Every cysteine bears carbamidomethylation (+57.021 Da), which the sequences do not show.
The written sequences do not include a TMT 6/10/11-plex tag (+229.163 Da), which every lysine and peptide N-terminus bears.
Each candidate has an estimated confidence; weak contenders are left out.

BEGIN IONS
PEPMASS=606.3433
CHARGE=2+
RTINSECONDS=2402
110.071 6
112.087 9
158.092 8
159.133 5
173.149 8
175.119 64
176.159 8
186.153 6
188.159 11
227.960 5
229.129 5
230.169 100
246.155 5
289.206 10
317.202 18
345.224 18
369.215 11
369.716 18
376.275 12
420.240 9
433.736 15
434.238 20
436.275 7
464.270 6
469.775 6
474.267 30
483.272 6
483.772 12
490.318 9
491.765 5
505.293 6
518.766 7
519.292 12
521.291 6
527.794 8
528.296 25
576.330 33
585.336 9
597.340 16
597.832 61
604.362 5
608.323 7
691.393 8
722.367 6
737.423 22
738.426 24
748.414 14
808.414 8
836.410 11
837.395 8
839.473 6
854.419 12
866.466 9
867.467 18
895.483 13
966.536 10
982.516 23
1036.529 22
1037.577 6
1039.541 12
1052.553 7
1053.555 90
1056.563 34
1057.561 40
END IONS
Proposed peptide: SFGSNNK
Assignment confidence: 85%
Not ruled out: another sequence or form (confidence 15%)
Formula: C47[13C]8H88N12[15N]2O16; Theoretical neutral mass: 1210.6712 Da; Mass error: +0.7 ppm; Cleavages seen: 6 of 6; From protein: 26S proteasome non-ATPase regulatory subunit 2 (Rpn1, Q9VW54); Protein positions: 502-508; Organism: Drosophila melanogaster; Observed mass: 1210.672 Da; Termini: one end was not made by the enzyme
Ions assigned: 230.169 intact tag | 289.206 a1 | 317.202 b1 | 376.275 y1 | 436.275 a2 | 464.270 b2 | 490.318 y2 | 521.291 b3 | 597.340 parent-H2O^2 | 597.832 parent-NH3^2 | 604.362 y3 | 608.323 b4 | 691.393 y4 | 722.367 b5 | 748.414 y5 | 808.414 a6 | 836.410 b6 | 895.483 y6

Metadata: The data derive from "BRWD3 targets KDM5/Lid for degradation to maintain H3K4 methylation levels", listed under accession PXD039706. Origin (species): Drosophila melanogaster. Conditions of this sample: material: embryos; time: 18-24 h after egg laying; extract: anti-HA immunoprecipitation; mixed conditions: BRWD3-HA IP and Oregon-R control IP, 3 replicates each. Digestion enzyme: trypsin. Fragmentation: HCD; instrument: Orbitrap Fusion.